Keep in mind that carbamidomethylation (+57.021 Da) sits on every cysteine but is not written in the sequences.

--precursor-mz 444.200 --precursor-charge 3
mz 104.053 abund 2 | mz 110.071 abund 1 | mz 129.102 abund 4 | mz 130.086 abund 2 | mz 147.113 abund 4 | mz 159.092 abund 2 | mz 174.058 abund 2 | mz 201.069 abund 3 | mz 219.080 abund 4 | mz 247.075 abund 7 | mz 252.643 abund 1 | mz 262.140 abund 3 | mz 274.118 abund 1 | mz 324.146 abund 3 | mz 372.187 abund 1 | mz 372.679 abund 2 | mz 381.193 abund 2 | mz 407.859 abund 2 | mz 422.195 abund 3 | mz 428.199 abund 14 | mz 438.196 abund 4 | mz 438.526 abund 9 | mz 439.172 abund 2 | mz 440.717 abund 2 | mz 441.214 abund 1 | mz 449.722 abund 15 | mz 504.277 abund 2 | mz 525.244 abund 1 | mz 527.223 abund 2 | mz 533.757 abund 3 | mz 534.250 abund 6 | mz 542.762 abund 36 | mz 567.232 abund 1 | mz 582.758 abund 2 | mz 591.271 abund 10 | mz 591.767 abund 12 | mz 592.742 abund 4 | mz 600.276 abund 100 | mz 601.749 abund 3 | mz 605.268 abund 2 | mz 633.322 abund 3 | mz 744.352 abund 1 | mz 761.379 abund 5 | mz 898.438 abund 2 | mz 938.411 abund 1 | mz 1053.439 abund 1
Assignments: {"y1": 147.11, "y2": 262.14, "y4": 504.28, "y4^2": 252.64, "y5": 633.32, "y6": 761.38, "y6^2": 381.19, "y7": 898.44, "y7^2": 449.72, "y8^2": 542.76, "y9^2": 600.28, "b2": 247.08, "b9^2": 592.74, "y1-18": 129.10, "y1-17": 130.09, "y6-17": 744.35, "y6-18^2": 372.19, "y6-17^2": 372.68, "y7-18^2": 440.72, "y7-17^2": 441.21, "y8-18^2": 533.76, "y8-17^2": 534.25, "y9-18^2": 591.27, "y9-17^2": 591.77, "a2": 219.08, "parent-18^3": 438.20, "parent-17^3": 438.53, "int WH": 324.15, "int DWH": 439.17, "int DWHQ": 567.23, "imm M": 104.05, "imm H": 110.07, "imm W": 159.09}
Proposed peptides: {"MDWHQENKDK": 0.99}
PTMs: none
Intensity explained: 87%
Neutral mass: 1329.578 Da
Order not fixed by the main ion series: N7-K8

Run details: Conditions of this sample: run type: standard. MS/MS fragmentation: HCD. Origin: chemical peptide synthesis.